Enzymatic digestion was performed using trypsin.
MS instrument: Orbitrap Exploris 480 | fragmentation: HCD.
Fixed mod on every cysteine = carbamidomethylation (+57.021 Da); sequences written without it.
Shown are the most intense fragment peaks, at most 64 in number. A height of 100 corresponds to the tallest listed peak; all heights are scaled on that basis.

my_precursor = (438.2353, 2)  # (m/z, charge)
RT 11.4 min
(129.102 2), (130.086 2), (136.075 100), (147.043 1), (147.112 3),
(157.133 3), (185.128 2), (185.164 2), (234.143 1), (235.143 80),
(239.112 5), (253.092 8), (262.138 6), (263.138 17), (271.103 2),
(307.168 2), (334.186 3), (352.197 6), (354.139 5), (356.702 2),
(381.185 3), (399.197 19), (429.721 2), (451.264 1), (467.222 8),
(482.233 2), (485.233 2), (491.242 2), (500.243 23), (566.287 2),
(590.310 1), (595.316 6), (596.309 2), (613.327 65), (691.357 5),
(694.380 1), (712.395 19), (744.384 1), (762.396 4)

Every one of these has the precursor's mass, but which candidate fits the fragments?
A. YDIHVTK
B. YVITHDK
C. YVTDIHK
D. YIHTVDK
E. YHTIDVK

B. Ion matches (b and y): 3 for A, 9 for B, 6 for C, 4 for D and 3 for E.

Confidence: 99%
Peak labels: y_1-18 (129.102); y_1-17 (130.086); imm Y (136.075); y_1 (147.112); a_2 (235.143); internal TH (239.112); internal HD (253.092); y_2 (262.138); b_2 (263.138); y_5^2 (307.168); internal ITH-18 (334.186); internal ITH (352.197); internal THD (354.139); y_6^2 (356.702); y_3-18 (381.185); y_3 (399.197); p-17^2 (429.721); internal VITH (451.264); internal ITHD (467.222); y_4-18 (482.233); y_4 (500.243); y_5-18 (595.316); y_5 (613.327); y_6-18 (694.380); y_6 (712.395)